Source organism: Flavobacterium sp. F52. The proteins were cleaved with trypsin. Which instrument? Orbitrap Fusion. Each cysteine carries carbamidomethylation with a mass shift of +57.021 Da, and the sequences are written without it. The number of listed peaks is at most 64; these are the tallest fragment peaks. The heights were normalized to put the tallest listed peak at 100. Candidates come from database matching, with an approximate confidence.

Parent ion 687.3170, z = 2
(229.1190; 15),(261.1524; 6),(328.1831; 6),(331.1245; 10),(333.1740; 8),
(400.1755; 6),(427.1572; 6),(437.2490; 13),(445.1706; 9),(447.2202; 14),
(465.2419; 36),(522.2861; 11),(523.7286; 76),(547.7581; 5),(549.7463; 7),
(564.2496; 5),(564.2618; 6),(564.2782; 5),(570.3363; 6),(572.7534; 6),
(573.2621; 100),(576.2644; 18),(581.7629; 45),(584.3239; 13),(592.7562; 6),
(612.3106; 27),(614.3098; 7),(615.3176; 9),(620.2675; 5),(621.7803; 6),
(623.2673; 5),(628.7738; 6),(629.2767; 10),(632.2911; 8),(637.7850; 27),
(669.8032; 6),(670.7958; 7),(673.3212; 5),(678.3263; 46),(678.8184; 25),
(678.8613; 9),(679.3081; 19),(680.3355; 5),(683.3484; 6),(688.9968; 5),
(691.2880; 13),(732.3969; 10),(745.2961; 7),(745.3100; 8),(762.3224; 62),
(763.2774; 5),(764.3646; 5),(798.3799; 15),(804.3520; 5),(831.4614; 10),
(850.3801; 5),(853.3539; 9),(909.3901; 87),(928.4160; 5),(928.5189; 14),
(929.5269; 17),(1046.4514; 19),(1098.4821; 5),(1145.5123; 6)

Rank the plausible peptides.
VEIHFGDENGEK
Confidence in the match: 99%
Competing matches: none in contention

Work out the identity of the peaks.
333.1740 y3 +GEK; 447.2202 y4 +N; 576.2644 y5 +E; 691.2880 y6 +D; 1145.5123 y10; 573.2621 y10^2; 637.7850 y11^2 +E; 229.1190 b2 +VE; 683.3484 b6; 798.3799 b7 +D; 1098.4821 b10 +ENG; 549.7463 b10^2; 564.2618 y10-18^2; 628.7738 y11-18^2; 629.2767 y11-17^2
Likely interfering peptide: SGGENPVYVSVHK (2+, m/z 686.84): 331.1245 b4; 445.1706 b5; 804.3520 b8; 928.5189 y8